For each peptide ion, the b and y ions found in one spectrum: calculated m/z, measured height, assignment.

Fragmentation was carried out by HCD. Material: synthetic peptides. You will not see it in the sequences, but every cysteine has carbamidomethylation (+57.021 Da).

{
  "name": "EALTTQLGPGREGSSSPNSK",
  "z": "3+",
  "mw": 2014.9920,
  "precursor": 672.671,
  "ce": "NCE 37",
  "peaks": [[147.1128,230,"y1"],[201.0870,710,"b2"],[234.1448,550,"y2"],[314.1711,90,"b3"],[348.1878,100,"y3"],[415.2187,50,"b4"],[445.2405,660,"y4"],[516.2664,10,"b5"],[524.7545,10,"y10(2+)"],[532.2725,140,"y5"],[553.2653,30,"y11(2+)"],[601.7916,350,"y12(2+)"],[619.3046,60,"y6"],[630.3024,1000,"y13(2+)"],[644.3250,20,"b6"],[686.8444,520,"y14(2+)"],[706.3366,40,"y7"],[742.8706,130,"b15(2+)"],[750.8737,180,"y15(2+)"],[763.3581,80,"y8"],[786.3867,10,"b16(2+)"],[801.3975,250,"y16(2+)"],[851.9214,240,"y17(2+)"],[892.4007,60,"y9"],[908.4634,60,"y18(2+)"],[1048.5018,10,"y10"],[1105.5232,30,"y11"],[1202.5760,130,"y12"],[1259.5974,310,"y13"],[1372.6815,120,"y14"],[1500.7401,10,"y15"]]
}

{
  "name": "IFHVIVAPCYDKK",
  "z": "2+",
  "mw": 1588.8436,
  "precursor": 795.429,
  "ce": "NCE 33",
  "peaks": [[147.1128,40,"y1"],[261.1598,10,"b2"],[275.2078,140,"y2"],[390.2347,50,"y3"],[398.2187,1000,"b3"],[497.2871,410,"b4"],[553.2980,40,"y4"],[610.3712,150,"b5"],[665.3528,170,"y11(2+)"],[709.4396,80,"b6"],[713.3287,30,"y5"],[738.8870,40,"y12(2+)"],[780.4767,70,"b7"],[810.3815,420,"y6"],[881.4186,270,"y7"],[980.4870,260,"y8"],[1093.5710,450,"y9"],[1192.6394,230,"y10"],[1315.6504,10,"b11"],[1329.6984,30,"y11"]]
}

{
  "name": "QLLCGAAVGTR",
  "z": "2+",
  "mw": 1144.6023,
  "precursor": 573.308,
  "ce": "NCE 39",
  "peaks": [[175.1190,200,"y1"],[242.1499,220,"b2"],[276.1666,30,"y2"],[333.1881,230,"y3"],[355.2340,130,"b3"],[396.1951,30,"y8(2+)"],[432.2565,160,"y4"],[503.2936,270,"y5"],[572.2861,20,"b5"],[574.3307,180,"y6"],[631.3522,910,"y7"],[791.3829,1000,"y8"],[904.4669,810,"y9"],[1017.5510,90,"y10"]]
}

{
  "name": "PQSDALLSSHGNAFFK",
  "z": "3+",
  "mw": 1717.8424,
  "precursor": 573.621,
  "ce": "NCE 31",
  "peaks": [[147.1128,626,"y1"],[226.1186,1000,"b2"],[294.1812,545,"y2"],[313.1506,212,"b3"],[410.7086,394,"y7(2+)"],[428.1776,212,"b4"],[441.2496,162,"y3"],[454.2247,192,"y8(2+)"],[497.7407,313,"y9(2+)"],[499.2147,263,"b5"],[512.2867,101,"y4"],[518.7565,71,"b10(2+)"],[547.2673,40,"b11(2+)"],[554.2827,303,"y10(2+)"],[604.2888,273,"b12(2+)"],[610.8248,162,"y11(2+)"],[612.2988,475,"b6"],[626.3297,162,"y5"],[639.8073,404,"b13(2+)"],[646.3433,222,"y12(2+)"],[683.3511,737,"y6"],[703.8568,192,"y13(2+)"],[713.3415,91,"b14(2+)"],[725.3828,91,"b7"],[747.3728,929,"y14(2+)"],[811.4021,333,"y15(2+)"],[812.4149,162,"b8"],[820.4100,434,"y7"],[899.4469,51,"b9"],[907.4421,414,"y8"],[994.4741,950,"y9"],[1107.5582,495,"y10"],[1220.6422,81,"y11"],[1291.6793,40,"y12"]]
}

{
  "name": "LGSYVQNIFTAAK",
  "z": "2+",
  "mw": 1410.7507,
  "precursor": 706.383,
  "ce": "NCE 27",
  "peaks": [[147.1128,70,"y1"],[171.1128,120,"b2"],[218.1499,100,"y2"],[258.1448,180,"b3"],[289.1870,140,"y3"],[390.2347,170,"y4"],[421.2082,120,"b4"],[446.7480,30,"y8(2+)"],[496.2822,80,"y9(2+)"],[520.2766,120,"b5"],[537.3031,310,"y5"],[577.8138,70,"y10(2+)"],[621.3299,70,"y11(2+)"],[648.3351,50,"b6"],[649.8406,30,"y12(2+)"],[650.3872,120,"y6"],[762.3781,20,"b7"],[764.4301,420,"y7"],[875.4622,210,"b8"],[892.4887,1000,"y8"],[991.5571,640,"y9"],[1022.5306,10,"b9"],[1123.5782,10,"b10"],[1154.6205,160,"y10"],[1241.6525,100,"y11"],[1298.6740,140,"y12"]]
}

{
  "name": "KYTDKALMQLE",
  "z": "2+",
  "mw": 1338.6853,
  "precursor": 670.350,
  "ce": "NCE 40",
  "peaks": [[148.0604,1000,"y1"],[261.1445,666,"y2"],[292.1656,273,"b2"],[389.2031,61,"y3"],[393.2133,151,"b3"],[410.7318,61,"b7(2+)"],[476.2520,61,"b8(2+)"],[508.2402,455,"b4"],[636.3351,242,"b5"],[707.3723,212,"b6"],[820.4564,242,"b7"],[951.4968,151,"b8"],[1079.5554,61,"b9"]]
}

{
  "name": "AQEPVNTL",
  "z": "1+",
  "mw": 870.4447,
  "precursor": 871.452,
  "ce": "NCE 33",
  "peaks": [[200.1030,460,"b2"],[233.1496,50,"y2"],[329.1456,280,"b3"],[347.1925,200,"y3"],[426.1983,80,"b4"],[446.2609,20,"y4"],[543.3137,1000,"y5"],[639.3097,50,"b6"],[672.3563,80,"y6"],[740.3574,90,"b7"]]
}

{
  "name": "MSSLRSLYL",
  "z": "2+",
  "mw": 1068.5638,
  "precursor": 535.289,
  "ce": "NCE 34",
  "peaks": [[132.1019,210,"y1"],[219.0798,110,"b2"],[295.1652,200,"y2"],[306.1118,20,"b3"],[331.6682,20,"b6(2+)"],[388.2102,10,"b7(2+)"],[575.2970,50,"b5"],[651.3824,100,"y5"],[662.3290,140,"b6"],[764.4665,100,"y6"],[775.4131,500,"b7"],[851.4985,610,"y7"],[938.5306,1000,"y8"]]
}

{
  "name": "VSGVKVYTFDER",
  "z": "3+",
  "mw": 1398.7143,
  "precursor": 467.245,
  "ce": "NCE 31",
  "peaks": [[175.1190,160,"y1"],[187.1077,130,"b2"],[244.1292,60,"b3"],[283.6321,10,"y4(2+)"],[304.1616,990,"y2"],[343.1976,20,"b4"],[419.1885,160,"y3"],[471.2926,270,"b5"],[529.2693,230,"y8(2+)"],[566.2569,220,"y4"],[570.3610,40,"b6"],[578.8035,20,"y9(2+)"],[607.3142,50,"y10(2+)"],[650.8303,460,"y11(2+)"],[667.3046,350,"y5"],[733.4243,30,"b7"],[830.3679,1000,"y6"],[834.4720,20,"b8"],[929.4363,730,"y7"],[1057.5312,160,"y8"]]
}

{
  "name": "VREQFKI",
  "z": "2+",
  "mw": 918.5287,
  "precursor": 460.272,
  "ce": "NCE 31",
  "peaks": [[132.1019,120,"y1"],[256.1768,60,"b2"],[257.1426,20,"b4(2+)"],[260.1969,150,"y2"],[385.2194,90,"b3"],[394.7243,40,"b6(2+)"],[407.2653,20,"y3"],[513.2780,610,"b4"],[660.3464,1000,"b5"],[788.4413,300,"b6"],[820.4676,10,"y6"]]
}

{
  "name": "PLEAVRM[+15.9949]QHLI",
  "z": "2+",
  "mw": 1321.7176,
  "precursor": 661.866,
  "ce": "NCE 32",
  "peaks": [[132.1019,75,"y1"],[211.1441,388,"b2"],[245.1860,134,"y2"],[340.1867,209,"b3"],[382.2449,104,"y3"],[411.2238,134,"b4"],[471.2473,104,"b8(2+)"],[510.3035,60,"y4"],[539.7767,1000,"b9(2+)"],[556.7977,75,"y9(2+)"],[596.3188,448,"b10(2+)"],[613.3397,60,"y10(2+)"],[666.3933,45,"b6"],[813.4399,104,"y6"],[941.4873,418,"b8"],[983.5455,90,"y8"],[1078.5463,149,"b9"],[1112.5881,179,"y9"],[1225.6721,45,"y10"]]
}